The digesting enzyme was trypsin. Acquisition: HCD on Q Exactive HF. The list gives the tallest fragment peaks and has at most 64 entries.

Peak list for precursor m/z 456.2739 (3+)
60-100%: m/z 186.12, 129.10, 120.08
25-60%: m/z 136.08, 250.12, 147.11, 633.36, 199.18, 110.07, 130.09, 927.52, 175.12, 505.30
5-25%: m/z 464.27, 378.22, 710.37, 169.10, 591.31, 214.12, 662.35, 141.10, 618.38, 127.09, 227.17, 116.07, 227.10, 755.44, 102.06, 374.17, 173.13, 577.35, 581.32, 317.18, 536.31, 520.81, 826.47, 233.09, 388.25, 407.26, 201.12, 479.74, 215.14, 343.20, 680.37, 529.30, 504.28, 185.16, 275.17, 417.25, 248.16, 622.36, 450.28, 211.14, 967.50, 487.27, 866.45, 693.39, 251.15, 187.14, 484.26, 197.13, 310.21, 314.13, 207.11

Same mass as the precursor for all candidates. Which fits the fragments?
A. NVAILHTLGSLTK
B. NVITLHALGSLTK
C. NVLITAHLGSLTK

Candidate C. Per candidate, the matched b and y ions number 6 for A, 8 for B and 12 for C.

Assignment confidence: high
Peak identities: 110.07: imm(H), 116.07: y2-NH3^2, 129.10: y1-H2O, 130.09: y1-NH3, 147.11: y1, 186.12: a2, 214.12: b2, 248.16: y2, 378.22: y7^2, 464.27: y9^2, 505.30: y5, 520.81: y10^2, 577.35: y11^2, 618.38: y6, 755.44: y7, 826.47: y8, 927.52: y9